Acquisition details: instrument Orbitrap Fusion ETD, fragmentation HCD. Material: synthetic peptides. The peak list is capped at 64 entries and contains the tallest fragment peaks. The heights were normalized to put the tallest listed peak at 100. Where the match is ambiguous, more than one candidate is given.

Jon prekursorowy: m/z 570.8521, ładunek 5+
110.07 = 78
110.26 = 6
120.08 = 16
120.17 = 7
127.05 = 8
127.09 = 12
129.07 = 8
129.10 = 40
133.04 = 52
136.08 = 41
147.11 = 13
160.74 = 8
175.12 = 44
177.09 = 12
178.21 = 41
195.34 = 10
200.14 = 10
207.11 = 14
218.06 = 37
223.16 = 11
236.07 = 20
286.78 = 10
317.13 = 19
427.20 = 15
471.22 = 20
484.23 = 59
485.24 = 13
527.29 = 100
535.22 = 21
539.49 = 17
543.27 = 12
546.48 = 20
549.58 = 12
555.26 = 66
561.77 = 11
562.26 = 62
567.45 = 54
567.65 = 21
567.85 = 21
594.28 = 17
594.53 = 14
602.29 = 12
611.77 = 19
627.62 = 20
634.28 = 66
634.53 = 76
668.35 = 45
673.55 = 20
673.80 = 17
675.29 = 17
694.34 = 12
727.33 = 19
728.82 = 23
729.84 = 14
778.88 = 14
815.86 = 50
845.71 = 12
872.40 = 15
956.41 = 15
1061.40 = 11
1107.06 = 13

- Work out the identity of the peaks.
  * 175.12 = y1 +R
* 427.20 = y3 +HD
* 484.23 = y4 +G
* 555.26 = y5 +A
* 668.35 = y6 +L
* 956.41 = y8 +QC(cam)
* 611.77 = y10^2+ +EH
* 728.82 = y12^2+ +PH
* 815.86 = y14^2+ +SS
* 872.40 = y15^2+ +L
* 627.62 = y16^3+ +H
* 727.33 = y19^3+ +DLA
* 218.06 = b2 +C(cam)G
* 317.13 = b3 +V
* 133.04 = a1
* 567.45 = precursor-NH3^5+
* 129.07 = internal AG
* 110.07 = H immonium
* 567.65 = precursor-NH3^5+ iso1
* 567.85 = precursor-NH3^5+ iso2

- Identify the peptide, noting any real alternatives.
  {"C(cam)GVC(cam)GHDLAHLSSPHEHQC(cam)LAGHDR": "very high, 99%"}

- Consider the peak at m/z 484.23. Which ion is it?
  The ion y4 gives the peak at m/z 484.23; it corresponds to the last 4 residues (GHDR), charge 1+.

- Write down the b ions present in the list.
  b2 and b3.